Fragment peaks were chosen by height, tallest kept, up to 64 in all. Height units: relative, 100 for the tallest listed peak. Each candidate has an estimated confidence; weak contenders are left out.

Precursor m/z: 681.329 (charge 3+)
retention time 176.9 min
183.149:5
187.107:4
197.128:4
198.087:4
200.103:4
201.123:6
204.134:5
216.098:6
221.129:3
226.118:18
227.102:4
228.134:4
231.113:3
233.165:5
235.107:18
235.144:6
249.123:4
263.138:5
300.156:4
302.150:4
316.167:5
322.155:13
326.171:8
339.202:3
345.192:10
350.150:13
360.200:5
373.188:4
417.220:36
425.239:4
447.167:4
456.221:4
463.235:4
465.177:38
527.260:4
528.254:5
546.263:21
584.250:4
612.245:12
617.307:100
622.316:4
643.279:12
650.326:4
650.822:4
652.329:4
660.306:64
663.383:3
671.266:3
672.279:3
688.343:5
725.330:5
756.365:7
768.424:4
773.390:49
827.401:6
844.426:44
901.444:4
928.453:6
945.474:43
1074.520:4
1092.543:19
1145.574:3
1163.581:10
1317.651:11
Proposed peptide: DFW[Oxidation]FIGPAFTALNEGGQR
P(correct): 0.70
Labelled peaks: 360.20 y(3); 417.22 y(4); 546.26 y(5); 660.31 y(6); 773.39 y(7); 844.43 y(8); 945.47 y(9); 1092.54 y(10); 1163.58 y(11); 1317.65 y(13); 465.18 b(3); 612.25 b(4); 725.33 b(5); 528.25 y(5)-H2O; 643.28 y(6)-NH3; 756.37 y(7)-NH3; 827.40 y(8)-NH3; 928.45 y(9)-NH3; 1145.57 y(11)-H2O; 650.33 y(13)-H2O 2+; 650.82 y(13)-NH3 2+; 447.17 b(3)-H2O; 235.11 a(2); 584.25 a(4); 221.13 int FT-CO; 226.12 int GPA; 228.13 int LN; 231.11 int FT-H2O; 249.12 int FT; 316.17 int PAF; 322.16 int FW[Oxidation]-CO; 339.20 int IGPA; 350.15 int FW[Oxidation]; 373.19 int GPAF; 463.24 int W[Oxidation]FI

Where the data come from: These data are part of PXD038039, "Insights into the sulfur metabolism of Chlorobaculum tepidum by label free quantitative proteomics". The sample originates from Chlorobaculum tepidum TLS. Conditions of this sample: material: whole cell lysate; time: 20 hours post incubation. The protease used was trypsin. Ions fragmented via HCD.